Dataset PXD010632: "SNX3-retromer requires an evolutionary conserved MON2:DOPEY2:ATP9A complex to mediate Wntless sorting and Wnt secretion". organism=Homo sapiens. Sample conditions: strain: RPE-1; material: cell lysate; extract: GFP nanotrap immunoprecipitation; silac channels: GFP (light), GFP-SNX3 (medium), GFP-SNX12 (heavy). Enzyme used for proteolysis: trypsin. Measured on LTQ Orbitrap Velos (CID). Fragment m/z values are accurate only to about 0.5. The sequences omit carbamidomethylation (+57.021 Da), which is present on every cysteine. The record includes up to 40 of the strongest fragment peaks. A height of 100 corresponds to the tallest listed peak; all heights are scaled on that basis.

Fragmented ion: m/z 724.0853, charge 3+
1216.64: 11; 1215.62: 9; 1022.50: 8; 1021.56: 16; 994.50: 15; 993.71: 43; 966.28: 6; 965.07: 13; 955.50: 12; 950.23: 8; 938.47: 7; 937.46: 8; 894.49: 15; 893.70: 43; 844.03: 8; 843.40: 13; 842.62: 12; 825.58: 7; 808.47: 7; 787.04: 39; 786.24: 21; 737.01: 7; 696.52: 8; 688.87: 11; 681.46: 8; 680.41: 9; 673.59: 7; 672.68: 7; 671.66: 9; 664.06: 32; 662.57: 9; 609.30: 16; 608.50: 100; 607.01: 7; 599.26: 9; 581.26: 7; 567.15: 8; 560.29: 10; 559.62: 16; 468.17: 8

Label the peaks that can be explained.
825.58 y7
1021.56 y9
559.62 y10^2+
1215.62 y11
608.50 y11^2+
737.01 y13^2+
786.24 y14^2+
843.40 y15^2+
893.70 y16^2+
950.23 y17^2+
993.71 y18^2+
599.26 b6
955.50 b9
468.17 b5-H2O
581.26 b6-H2O
680.41 b7-H2O
937.46 b9-H2O
664.06 y12-H2O^2+ or b13-H2O^2+
1022.50 y9 isotope

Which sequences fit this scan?
1. ALSITLVQEPPPVSTVVHFK[Label:13C(6)15N(2)]	99%

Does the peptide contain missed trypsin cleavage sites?
No missed cleavages.

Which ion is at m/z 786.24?
Peak m/z 786.24 -> y14^2+: the last 14 residues (VQEPPPVSTVVHFK), charge 2+.

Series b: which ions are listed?
b6 and b9.

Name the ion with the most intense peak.
You are looking at y11^2+ at m/z 608.50, which corresponds to the last 11 residues (PPPVSTVVHFK), charge 2+.